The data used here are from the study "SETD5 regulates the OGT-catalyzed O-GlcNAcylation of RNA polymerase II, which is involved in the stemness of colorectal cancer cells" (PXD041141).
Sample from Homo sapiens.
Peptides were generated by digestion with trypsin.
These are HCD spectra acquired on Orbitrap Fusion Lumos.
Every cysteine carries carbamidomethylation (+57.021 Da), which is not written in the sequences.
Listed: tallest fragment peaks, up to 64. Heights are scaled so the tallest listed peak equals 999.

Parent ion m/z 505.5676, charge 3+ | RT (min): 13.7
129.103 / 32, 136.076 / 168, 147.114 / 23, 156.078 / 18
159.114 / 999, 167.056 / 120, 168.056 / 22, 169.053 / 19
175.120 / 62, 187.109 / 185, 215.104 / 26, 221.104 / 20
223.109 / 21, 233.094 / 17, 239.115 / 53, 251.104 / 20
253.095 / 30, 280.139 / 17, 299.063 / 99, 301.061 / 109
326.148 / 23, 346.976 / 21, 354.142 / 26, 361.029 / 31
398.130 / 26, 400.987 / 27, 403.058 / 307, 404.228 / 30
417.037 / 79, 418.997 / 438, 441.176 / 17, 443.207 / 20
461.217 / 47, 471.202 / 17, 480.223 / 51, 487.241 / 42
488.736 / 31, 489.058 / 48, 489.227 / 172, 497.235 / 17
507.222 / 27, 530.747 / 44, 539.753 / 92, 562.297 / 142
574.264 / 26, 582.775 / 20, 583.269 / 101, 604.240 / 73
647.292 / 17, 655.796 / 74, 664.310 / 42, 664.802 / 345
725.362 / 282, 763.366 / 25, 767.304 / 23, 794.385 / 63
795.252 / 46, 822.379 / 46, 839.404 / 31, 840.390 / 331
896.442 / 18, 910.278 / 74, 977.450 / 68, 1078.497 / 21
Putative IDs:
* SVYSTHN[+0.9840]YGTTQR (98%)
Modified residues: deamidation on N7 | Precursor error: +0.8 ppm | Matched intensity: 62% | Cleavages seen: 9 of 12 | Taxon: Homo sapiens | Order taken from the database: S1-V2, G9-T10, T11-Q12
Fragment ions: 136.076 = immonium Y, 159.114 = a2, 175.120 = y1, 187.109 = b2, 221.104 = internal TH-H2O, 223.109 = internal YS-CO, 233.094 = internal YS-H2O, 239.115 = internal TH, 251.104 = internal YS, 253.095 = internal HN[+0.9840], 326.148 = internal STH, 354.142 = internal THN[+0.9840], 404.228 = y3, 441.176 = internal STHN[+0.9840], 480.223 = y8-H2O^2, 489.227 = y8^2, 530.747 = y9-H2O^2, 539.753 = y9^2, 562.297 = y5, 574.264 = y10-H2O^2, 583.269 = y10^2, 655.796 = y11-H2O^2, 664.802 = y11^2, 725.362 = y6, 822.379 = y7-H2O, 840.390 = y7, 977.450 = y8, 1078.497 = y9